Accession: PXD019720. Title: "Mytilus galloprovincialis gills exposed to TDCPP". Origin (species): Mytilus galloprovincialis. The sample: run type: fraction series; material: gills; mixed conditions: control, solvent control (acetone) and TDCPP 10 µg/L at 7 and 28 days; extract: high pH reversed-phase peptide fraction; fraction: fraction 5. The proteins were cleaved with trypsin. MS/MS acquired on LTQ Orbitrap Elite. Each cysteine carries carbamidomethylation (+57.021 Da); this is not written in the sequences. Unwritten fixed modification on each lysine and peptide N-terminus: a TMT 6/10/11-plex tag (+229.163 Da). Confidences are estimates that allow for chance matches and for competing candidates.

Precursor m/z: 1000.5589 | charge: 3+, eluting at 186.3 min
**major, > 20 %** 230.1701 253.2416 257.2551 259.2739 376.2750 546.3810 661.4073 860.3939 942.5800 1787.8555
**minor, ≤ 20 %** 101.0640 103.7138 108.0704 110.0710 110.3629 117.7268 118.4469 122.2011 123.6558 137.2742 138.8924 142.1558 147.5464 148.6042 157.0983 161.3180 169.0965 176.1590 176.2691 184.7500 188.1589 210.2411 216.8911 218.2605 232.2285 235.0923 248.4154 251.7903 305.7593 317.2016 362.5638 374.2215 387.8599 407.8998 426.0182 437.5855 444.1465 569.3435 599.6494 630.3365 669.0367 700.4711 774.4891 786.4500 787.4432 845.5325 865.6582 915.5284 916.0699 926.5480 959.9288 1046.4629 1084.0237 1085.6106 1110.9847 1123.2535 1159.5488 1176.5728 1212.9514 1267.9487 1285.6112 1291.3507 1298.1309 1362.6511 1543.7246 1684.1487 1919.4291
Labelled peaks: 376.2750 is y1+ +K; 546.3810 is y3+ +GL; 661.4073 is y4+ +N(deam); 774.4891 is y5+ +I; 845.5325 is y6+ +A; 942.5800 is y7+ +P; 317.2016 is b1+ +S; 374.2215 is b2+ +G; 630.3365 is b5+ +AQG; 860.3939 is b7+ +DD; 1046.4629 is b8+ +W; 1159.5488 is b9+ +I; 230.1701 is tag ion
Proposed sequence: SGAQGDDWIKAEIDIPAIN(deam)GLK (99%)
Molecular formula: C126[13C]12H222N29[15N]3O41 | Mass error: -1.2 ppm | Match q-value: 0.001 | Residues the ladder does not order: A3-G5, K10-I15, G20-L21